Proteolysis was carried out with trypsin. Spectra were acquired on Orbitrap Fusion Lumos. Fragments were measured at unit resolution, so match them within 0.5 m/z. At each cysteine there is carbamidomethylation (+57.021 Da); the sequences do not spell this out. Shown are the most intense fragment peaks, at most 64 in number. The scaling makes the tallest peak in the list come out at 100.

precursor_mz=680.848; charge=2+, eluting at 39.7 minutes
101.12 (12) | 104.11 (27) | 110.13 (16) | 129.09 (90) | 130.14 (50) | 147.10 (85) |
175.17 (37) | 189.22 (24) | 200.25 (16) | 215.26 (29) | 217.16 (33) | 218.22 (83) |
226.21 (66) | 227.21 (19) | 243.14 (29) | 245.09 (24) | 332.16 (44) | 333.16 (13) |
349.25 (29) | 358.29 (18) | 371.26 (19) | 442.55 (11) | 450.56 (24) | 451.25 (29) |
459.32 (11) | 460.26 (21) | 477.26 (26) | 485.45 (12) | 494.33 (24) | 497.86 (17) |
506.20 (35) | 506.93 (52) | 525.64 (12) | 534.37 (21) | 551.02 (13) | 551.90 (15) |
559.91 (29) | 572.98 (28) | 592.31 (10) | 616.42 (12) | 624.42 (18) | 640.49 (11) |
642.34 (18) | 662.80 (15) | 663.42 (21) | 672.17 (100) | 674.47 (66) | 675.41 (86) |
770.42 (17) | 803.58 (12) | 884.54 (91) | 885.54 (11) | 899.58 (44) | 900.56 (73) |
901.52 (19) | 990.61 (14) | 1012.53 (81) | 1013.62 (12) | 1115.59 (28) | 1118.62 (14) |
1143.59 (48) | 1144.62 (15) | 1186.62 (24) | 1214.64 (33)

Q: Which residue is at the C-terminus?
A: Lysine (K)

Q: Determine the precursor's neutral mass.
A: The value is 1359.681 Da, the product of (m/z − 1.00728) and 2.

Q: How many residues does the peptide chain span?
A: Peptide length = 11 residues.

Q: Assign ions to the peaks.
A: immonium M at 104.11, y1-H2O at 129.09, y1 at 147.10, y2-H2O at 200.25, a2 at 215.26, y2 at 218.22, b2 at 243.14, y3-NH3 at 332.16, y3 at 349.25, b3 at 371.26, y4-H2O at 459.32, y4-NH3 at 460.26, y4 at 477.26, b8^2 at 506.93, y9^2 at 559.91, y5 at 592.31, y10^2 at 624.42, b5 at 640.49, parent-H2O^2 at 672.17, b7 at 884.54, b7+i at 885.54, y8 at 990.61, b8 at 1012.53, b8+i at 1013.62, a9 at 1115.59, y9 at 1118.62, b9 at 1143.59, b9+i at 1144.62, a10 at 1186.62, b10 at 1214.64

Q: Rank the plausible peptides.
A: LEQLREDQMAK (confidence 99%)

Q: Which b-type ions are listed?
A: b2, b3, b5, b7, b8, b9 and b10.